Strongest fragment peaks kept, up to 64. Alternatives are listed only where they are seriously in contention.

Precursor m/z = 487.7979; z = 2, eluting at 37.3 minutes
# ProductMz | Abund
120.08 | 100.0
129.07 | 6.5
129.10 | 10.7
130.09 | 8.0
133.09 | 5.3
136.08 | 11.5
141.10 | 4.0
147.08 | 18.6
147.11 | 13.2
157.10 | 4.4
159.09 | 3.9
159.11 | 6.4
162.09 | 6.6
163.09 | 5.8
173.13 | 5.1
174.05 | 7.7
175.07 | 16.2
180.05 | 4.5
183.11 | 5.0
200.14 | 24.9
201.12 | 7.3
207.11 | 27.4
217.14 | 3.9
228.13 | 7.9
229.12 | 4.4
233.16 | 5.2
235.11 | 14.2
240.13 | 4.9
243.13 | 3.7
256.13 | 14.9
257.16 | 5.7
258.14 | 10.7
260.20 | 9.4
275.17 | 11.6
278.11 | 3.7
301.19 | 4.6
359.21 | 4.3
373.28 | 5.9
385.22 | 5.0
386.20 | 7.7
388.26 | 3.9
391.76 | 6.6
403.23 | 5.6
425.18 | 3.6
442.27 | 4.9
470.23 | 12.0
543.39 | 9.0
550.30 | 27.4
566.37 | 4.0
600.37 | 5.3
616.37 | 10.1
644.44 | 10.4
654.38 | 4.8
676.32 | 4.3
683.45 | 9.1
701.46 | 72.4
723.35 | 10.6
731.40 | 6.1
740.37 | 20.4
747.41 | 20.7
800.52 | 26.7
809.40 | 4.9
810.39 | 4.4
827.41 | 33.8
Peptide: SSVGTGLLLK [very high]
PTMs: none
Formula: C43H79N11O14
Precursor error: +0.5 ppm
Matched intensity: 33%
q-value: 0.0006
Taxon: Mus musculus
Precursor neutral mass: 973.581 Da
Residues the ladder does not order: G6-L7
Fragment ions:
129.10 → y1-18
130.09 → y1-17
147.08 → a2
147.11 → y1
175.07 → b2
240.13 → internal-VGT-18
256.13 → b3-18
258.14 → internal-VGT
260.20 → y2
373.28 → y3
391.76 → y8-18(2+)
543.39 → y5
644.44 → y6
683.45 → y7-18
701.46 → y7
800.52 → y8

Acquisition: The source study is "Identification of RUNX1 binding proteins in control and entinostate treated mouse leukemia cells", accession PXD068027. The sample material stems from Mus musculus. The study asks which proteins bind the transcription factor RUNX1 in mouse leukemia cells and whether the interactions depend on HDAC1. Mouse CM+ (Cbfb-MYH11) leukemia cells were treated with the HDAC inhibitor entinostat or DMSO for 24 h, and nuclear lysates were immunoprecipitated with anti-RUNX1 antibody for label-free proteomics (four control and five treated replicates). Conditions of this sample: strain: CM+ leukemia cells (Cbfb+/56M, Mx1-Cre+), mixed C57BL/6;129S background; material: leukemia cells, nuclear lysate; health: acute myeloid leukemia; treatment: vehicle (DMSO); time: 24 h; extract: anti-RUNX1 immunoprecipitation. Protease for the digest: trypsin. Spectra were acquired by HCD fragmentation; the instrument was Orbitrap Fusion Lumos.